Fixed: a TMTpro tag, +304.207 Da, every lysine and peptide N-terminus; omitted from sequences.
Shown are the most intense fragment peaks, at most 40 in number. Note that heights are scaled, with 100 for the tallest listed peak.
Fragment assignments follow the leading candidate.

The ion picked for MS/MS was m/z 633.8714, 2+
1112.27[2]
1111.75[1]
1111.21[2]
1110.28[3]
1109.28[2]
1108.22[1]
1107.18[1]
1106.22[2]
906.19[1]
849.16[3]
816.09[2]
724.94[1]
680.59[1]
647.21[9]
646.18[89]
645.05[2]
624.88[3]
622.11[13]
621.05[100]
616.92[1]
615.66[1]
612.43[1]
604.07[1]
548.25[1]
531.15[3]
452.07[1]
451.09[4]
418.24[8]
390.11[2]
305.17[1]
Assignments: 621.05: y5, 849.16: y7 +LD, 418.24: b1 +I, 531.15: b2 +L, 646.18: b3 +D, 624.88: precursor-H2O++, 622.11: y5 iso1, 647.21: b3 iso1
Sequences that fit: {"ILDPYSVR": "95%"}
Modified residues: only the fixed ones
Molecular formula: C52[13C]7H96N12[15N]2O16
Precursor error: -1.7 ppm
Explained intensity: 86%
Bonds covered: 3 of 7
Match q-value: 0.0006
Measured neutral mass: 1265.728 Da
Order not shown by the fragments: P4-R8

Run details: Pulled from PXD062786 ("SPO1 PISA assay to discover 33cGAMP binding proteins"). In terms of species, the sample is from Bacillus phage SPO1. The study asks which proteins in Bacillus phage SPO1-infected cell lysate bind the bacterial immune signal 3′3′-cGAMP, as part of discovering the anti-CBASS protein Acb4. Lysates were incubated with buffer, 3′3′-cGAMP or 3′3′-cGG, heated across a temperature gradient, and the soluble proteins were compared by TMT-multiplexed proteome integral solubility alteration (PISA) proteomics. The sample: material: phage-infected cell lysate; extract: soluble protein after heat treatment (PISA); multiplexed conditions: buffer control, 3′3′-cGAMP 200 µM, 3′3′-cGG 200 µM; heat gradient 48–58 °C. Digestion enzyme: trypsin. Instrument: Orbitrap Eclipse (fragmentation by CID). MS2 resolution: low (0.5 m/z tolerance).